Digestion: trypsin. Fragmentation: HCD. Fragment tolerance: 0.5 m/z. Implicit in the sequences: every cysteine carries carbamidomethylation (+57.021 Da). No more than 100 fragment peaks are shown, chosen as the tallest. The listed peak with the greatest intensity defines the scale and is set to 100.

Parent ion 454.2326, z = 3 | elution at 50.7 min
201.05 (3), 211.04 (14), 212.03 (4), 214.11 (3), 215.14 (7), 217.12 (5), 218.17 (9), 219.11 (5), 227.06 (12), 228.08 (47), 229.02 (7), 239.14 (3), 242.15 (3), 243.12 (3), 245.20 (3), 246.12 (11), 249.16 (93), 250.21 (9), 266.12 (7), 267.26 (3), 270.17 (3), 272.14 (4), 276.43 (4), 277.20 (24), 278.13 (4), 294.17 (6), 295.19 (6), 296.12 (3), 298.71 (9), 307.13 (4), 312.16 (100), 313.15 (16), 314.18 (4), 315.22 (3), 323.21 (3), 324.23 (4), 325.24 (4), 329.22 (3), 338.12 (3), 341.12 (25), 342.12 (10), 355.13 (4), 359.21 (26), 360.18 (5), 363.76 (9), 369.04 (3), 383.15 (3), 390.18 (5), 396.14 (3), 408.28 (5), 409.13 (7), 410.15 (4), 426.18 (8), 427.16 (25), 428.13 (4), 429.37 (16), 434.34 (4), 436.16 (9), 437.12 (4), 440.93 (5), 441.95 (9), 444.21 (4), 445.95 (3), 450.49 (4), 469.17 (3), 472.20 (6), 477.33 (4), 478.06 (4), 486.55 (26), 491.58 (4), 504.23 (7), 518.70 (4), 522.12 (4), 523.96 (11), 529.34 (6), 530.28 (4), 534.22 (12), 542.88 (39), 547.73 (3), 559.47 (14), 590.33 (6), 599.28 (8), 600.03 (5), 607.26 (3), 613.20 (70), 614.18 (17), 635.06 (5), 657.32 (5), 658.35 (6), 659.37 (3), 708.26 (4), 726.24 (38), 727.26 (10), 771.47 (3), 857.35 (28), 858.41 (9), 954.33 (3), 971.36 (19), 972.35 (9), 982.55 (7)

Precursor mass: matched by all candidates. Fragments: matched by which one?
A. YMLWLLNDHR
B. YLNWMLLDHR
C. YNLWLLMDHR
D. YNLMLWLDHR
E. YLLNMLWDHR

E fits best.

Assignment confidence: near certain
Peak identities: 249.16: a2; 277.20: b2; 294.17: y2-H2O; 312.16: y2; 363.76: y5²⁺; 390.18: b3; 409.13: y3-H2O; 427.16: y3; 428.13: y3 M+1; 429.37: y6²⁺; 486.55: y7²⁺; 504.23: b4; 542.88: y8²⁺; 599.28: y9²⁺; 613.20: y4; 614.18: y4 M+1; 726.24: y5; 727.26: y5 M+1; 857.35: y6; 858.41: y6 M+1; 971.36: y7; 972.35: y7 M+1